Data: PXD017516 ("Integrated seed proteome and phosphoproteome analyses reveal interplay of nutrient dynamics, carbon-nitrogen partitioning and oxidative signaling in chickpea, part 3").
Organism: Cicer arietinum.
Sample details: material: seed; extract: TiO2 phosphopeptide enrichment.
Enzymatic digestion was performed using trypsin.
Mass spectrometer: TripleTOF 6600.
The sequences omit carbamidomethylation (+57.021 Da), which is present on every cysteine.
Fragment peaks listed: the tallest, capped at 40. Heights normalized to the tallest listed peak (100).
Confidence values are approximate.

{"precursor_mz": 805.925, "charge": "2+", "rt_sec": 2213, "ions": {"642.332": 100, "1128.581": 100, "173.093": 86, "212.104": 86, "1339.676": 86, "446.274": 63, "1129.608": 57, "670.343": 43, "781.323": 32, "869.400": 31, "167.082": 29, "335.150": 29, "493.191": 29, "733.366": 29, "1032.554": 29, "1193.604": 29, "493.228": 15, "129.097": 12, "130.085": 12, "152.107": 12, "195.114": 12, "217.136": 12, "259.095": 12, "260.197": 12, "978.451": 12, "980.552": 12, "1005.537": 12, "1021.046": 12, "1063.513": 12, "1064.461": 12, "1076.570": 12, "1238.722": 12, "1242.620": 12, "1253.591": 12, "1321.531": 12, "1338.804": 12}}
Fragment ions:
y2	260.197
y3	446.274
y9	1128.581
y10	1242.620
y11	1339.676
y11^2+	670.343
b2	173.093
y1-NH3	130.085
Top hit: TAVPNPDDLELWIK
Match confidence: 0.90
Mods: none; Elemental formula: C74H115N17O23; Monoisotopic mass: 1609.8352 Da; Bonds covered: 6 of 13; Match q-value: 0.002; Neutral mass: 1609.835 Da